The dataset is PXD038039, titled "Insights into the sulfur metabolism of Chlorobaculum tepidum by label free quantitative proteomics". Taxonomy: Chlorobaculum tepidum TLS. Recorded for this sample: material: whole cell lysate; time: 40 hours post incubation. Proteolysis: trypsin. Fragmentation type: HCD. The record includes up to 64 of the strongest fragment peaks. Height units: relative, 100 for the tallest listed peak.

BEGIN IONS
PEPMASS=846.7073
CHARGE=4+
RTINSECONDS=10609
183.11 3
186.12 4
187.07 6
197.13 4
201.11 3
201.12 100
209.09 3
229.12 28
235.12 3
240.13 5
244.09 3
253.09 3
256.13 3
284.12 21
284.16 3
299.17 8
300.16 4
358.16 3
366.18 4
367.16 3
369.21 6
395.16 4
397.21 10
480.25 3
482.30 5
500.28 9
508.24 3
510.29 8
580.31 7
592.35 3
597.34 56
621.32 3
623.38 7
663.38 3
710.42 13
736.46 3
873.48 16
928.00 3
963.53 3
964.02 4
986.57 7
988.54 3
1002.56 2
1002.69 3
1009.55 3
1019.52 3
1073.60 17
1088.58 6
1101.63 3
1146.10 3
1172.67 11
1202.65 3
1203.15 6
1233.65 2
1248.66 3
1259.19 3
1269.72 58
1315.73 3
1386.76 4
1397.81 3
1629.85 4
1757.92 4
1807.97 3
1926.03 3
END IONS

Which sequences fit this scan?
DIEPGEILLIDHLAVDNEKPVSLYLPPVER
Match probability: 0.99

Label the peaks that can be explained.
- int(GE), 187.07
- int(PV), 197.13
- a2, 201.12
- b2, 229.12
- int(NE), 244.09
- int(DH), 253.09
- int(EPG), 284.12
- int(PVS), 284.16
- y5^2, 299.17
- int(GEI), 300.16
- b3, 358.16
- int(IDH), 366.18
- int(IEPG), 397.21
- y4, 500.28
- int(PGEIL), 510.29
- y5-NH3, 580.31
- y5, 597.34
- int(PGEILL), 623.38
- y6, 710.42
- y7, 873.48
- y16^2, 928.00
- y17^2, 963.53
- y17^2 isotope, 964.02
- y8, 986.57
- y27^3, 1009.55
- y9, 1073.60
- y19^2, 1088.58
- y20^2, 1146.10
- y10, 1172.67
- y21^2, 1202.65
- y21^2 isotope, 1203.15
- y22^2, 1259.19
- y11, 1269.72
- y23^2, 1315.73
- y12, 1397.81
- y17, 1926.03

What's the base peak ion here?
m/z 201.12 is a2: the first 2 residues (DI), charge 1+, minus CO.

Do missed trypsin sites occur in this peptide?
Missed sites: 0.

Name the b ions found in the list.
b2 and b3.

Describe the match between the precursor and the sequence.
Taking 846.7079 as the calculated m/z, the error equals -0.7 ppm.